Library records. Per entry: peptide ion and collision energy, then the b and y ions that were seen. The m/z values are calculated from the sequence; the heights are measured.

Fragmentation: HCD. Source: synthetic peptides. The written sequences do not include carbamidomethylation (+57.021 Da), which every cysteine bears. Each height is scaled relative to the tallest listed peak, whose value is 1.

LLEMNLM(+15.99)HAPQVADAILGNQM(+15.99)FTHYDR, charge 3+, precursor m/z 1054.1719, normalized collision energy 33
175.119  0.99 "y1+" | 227.175  0.46 "b2+" |
356.218  0.16 "b3+" | 453.209  0.14 "y3+" |
590.268  0.20 "y4+" | 601.301  0.19 "b5+" |
647.818  0.39 "b11++" | 691.316  0.31 "y5+" |
697.352  0.26 "b12++" | 790.384  0.44 "b14++" |
838.384  0.23 "y6+" | 985.420  0.19 "y7+" |
1284.543  0.40 "y10+" | 1354.653  1.00 "b24++" |
1397.627  0.50 "y11+"

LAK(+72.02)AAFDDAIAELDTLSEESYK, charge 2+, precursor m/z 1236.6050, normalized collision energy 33
385.245  1.00 "b3+" | 397.208  0.19 "y3+" |
456.282  0.22 "b4+" | 526.251  0.19 "y4+" |
527.319  0.26 "b5+" | 742.325  0.51 "y6+" |
855.409  0.28 "y7+" | 956.457  0.37 "y8+" |
1071.484  0.32 "y9+" | 1184.568  0.37 "y10+" |
1313.611  0.43 "y11+" | 1384.648  0.66 "y12+" |
1568.769  0.26 "y14+" | 1798.823  0.40 "y16+"

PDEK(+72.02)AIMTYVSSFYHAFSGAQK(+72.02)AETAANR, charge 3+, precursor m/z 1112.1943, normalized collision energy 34
175.119  0.96 "y1+" | 213.087  0.65 "b2+" |
342.130  0.60 "b3+" | 542.246  0.73 "b4+" |
613.283  1.00 "b5+" | 726.367  0.37 "b6+" |
1239.588  0.43 "y22++" | 1275.629  0.39 "y12+" |
1305.108  0.56 "y23++" | 1397.169  0.56 "y25++" |
1422.697  0.83 "y13+" | 1493.734  0.58 "y14+" |
1630.793  0.65 "y15+"

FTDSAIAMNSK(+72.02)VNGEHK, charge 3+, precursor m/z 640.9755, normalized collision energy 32
147.113  0.90 "y1+" | 207.111  0.12 "y3++" |
249.123  1.00 "b2+" | 284.172  0.52 "y2+" |
364.150  0.43 "b3+" | 413.214  0.11 "y3+" |
451.182  0.22 "b4+" | 470.236  0.37 "y4+" |
485.751  0.15 "y8++" | 522.219  0.36 "b5+" |
542.773  0.38 "y9++" | 584.279  0.38 "y5+" |
608.293  0.39 "y10++" | 635.304  0.13 "b6+" |
643.812  0.35 "y11++" | 683.347  0.65 "y6+" |
700.354  0.21 "y12++" | 706.341  0.10 "b7+" |
735.872  0.06 "y13++" | 779.388  0.05 "y14++" |
819.377  0.35 "b15++" | 836.902  0.11 "y15++" |
887.425  0.02 "y16++" | 887.907  0.07 "b16++" |
970.495  0.30 "y8+" | 1038.456  0.07 "b10+" |
1084.538  0.39 "y9+" | 1215.579  0.35 "y10+" |
1286.616  0.44 "y11+" | 1399.700  0.01 "y12+"

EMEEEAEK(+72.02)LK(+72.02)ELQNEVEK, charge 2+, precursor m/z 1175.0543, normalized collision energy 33
147.113  0.21 "y1+" | 261.090  0.25 "b2+" |
276.155  0.14 "y2+" | 375.224  0.22 "y3+" |
390.133  0.24 "b3+" | 504.266  0.22 "y4+" |
519.176  0.28 "b4+" | 618.309  0.57 "y5+" |
648.218  0.20 "b5+" | 719.255  0.22 "b6+" |
746.368  0.52 "y6+" | 859.452  0.82 "y7+" |
988.495  0.75 "y8+" | 1048.414  0.12 "b8+" |
1188.611  1.00 "y9+" | 1301.695  0.49 "y10+" |
1501.811  0.25 "y11+" | 1630.853  0.14 "y12+" |
1701.891  0.14 "y13+"

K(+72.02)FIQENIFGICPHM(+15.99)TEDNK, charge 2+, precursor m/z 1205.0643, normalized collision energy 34
147.113  0.14 "y1+" | 261.156  0.34 "y2+" |
348.192  1.00 "b2+" | 376.183  0.12 "y3+" |
461.276  0.65 "b3+" | 589.334  0.19 "b4+" |
606.273  0.19 "y5+" | 832.420  0.20 "b6+" |
945.504  0.13 "b7+" | 952.955  0.33 "b15++" |
987.420  0.42 "y8+"

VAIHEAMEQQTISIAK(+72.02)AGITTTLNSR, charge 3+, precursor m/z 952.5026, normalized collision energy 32
171.113  0.03 "b2+" | 175.119  0.04 "y1+" |
262.151  0.05 "y2+" | 284.197  0.02 "b3+" |
376.194  0.12 "y3+" | 421.256  0.04 "b4+" |
453.256  0.01 "y8++" | 489.278  0.11 "y4+" |
505.242  0.05 "b9++" | 517.285  0.01 "y10++" |
550.298  0.07 "b5+" | 569.271  0.08 "b10++" |
590.326  0.12 "y5+" | 619.795  0.14 "b11++" |
621.336  0.12 "b6+" | 652.862  0.01 "y12++" |
676.337  0.06 "b12++" | 691.373  0.21 "y6+" |
719.853  0.08 "b13++" | 752.376  0.11 "b7+" |
776.395  0.02 "b14++" | 792.421  0.52 "y7+" |
811.914  0.02 "b15++" | 881.419  0.14 "b8+" |
905.505  0.21 "y8+" | 911.972  0.01 "b16++" |
962.527  1.00 "y9+" | 1009.477  0.15 "b9+" |
1033.564  0.54 "y10+" | 1083.067  0.01 "b20++" |
1137.536  0.14 "b10+" | 1233.680  0.25 "y11+" |
1238.583  0.07 "b11+" | 1304.717  0.30 "y12+" |
1351.667  0.03 "b12+" | 1417.801  0.05 "y13+" |
1438.699  0.03 "b13+" | 1504.833  0.10 "y14+" |
1551.784  0.02 "b14+" | 1617.917  0.01 "y15+" |
1622.821  0.05 "b15+"

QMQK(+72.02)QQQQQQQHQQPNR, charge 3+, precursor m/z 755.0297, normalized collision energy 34
175.119  0.19 "y1+" | 260.106  0.16 "b2+" |
289.162  0.04 "y2+" | 386.215  1.00 "y3+" |
388.165  0.24 "b3+" | 390.199  0.13 "y6++" |
454.228  0.03 "y7++" | 514.273  0.46 "y4+" |
518.258  0.04 "y8++" | 582.287  0.05 "y9++" |
588.281  0.06 "b4+" | 642.332  0.54 "y5+" |
646.316  0.09 "y10++" | 710.345  0.14 "y11++" |
716.340  0.05 "b5+" | 774.375  0.19 "y12++" |
779.391  0.60 "y6+" | 838.404  0.21 "y13++" |
844.398  0.05 "b6+" | 907.449  0.31 "y7+" |
938.462  0.31 "y14++" | 1002.491  0.13 "y15++" |
1035.508  0.34 "y8+" | 1068.012  0.06 "y16++" |
1163.566  0.23 "y9+" | 1291.625  0.15 "y10+" |
1419.684  0.08 "y11+" | 1547.742  0.06 "y12+"

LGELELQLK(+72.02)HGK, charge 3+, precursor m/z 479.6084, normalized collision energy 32
147.113  0.40 "y1+" | 171.113  0.43 "b2+" |
204.134  0.36 "y2+" | 300.155  0.27 "b3+" |
341.193  0.44 "y3+" | 413.239  0.10 "b4+" |
448.272  0.22 "y7++" | 512.793  0.25 "y8++" |
541.309  0.39 "y4+" | 542.282  0.09 "b5+" |
569.335  0.50 "y9++" | 654.393  0.41 "y5+" |
662.367  1.00 "y11++" | 782.452  0.47 "y6+" |
895.536  0.35 "y7+" | 1024.579  0.26 "y8+"

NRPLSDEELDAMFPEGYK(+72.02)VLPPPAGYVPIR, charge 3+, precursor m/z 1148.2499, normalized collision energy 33
175.119  0.15 "y1+" | 385.256  0.08 "y3+" |
436.753  0.04 "y8++" | 485.279  0.14 "y9++" |
533.806  0.16 "y10++" | 585.275  0.06 "b10++" |
683.347  0.06 "b6+" | 872.499  0.08 "y8+" |
969.552  0.10 "y9+" | 1066.604  1.00 "y10+" |
1169.543  0.09 "b10+" | 1179.688  0.15 "y11+" |
1240.580  0.04 "b11+" | 1278.757  0.11 "y12+" |
1371.621  0.12 "b12+" | 1478.873  0.05 "y13+" |
1518.689  0.23 "b13+"

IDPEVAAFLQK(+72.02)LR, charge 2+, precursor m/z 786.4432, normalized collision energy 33
175.119  0.16 "y1+" | 229.118  0.09 "b2+" |
288.203  0.07 "y2+" | 326.171  0.33 "b3+" |
455.214  0.07 "b4+" | 488.319  0.11 "y3+" |
554.282  0.05 "b5+" | 616.378  0.21 "y4+" |
625.319  0.05 "b6+" | 672.388  0.05 "y11++" |
696.356  0.02 "b7+" | 729.462  0.26 "y5+" |
843.425  0.01 "b8+" | 876.530  0.52 "y6+" |
947.567  0.56 "y7+" | 1018.604  1.00 "y8+" |
1117.673  0.49 "y9+" | 1246.715  0.13 "y10+" |
1343.768  0.15 "y11+" | 1458.795  0.03 "y12+"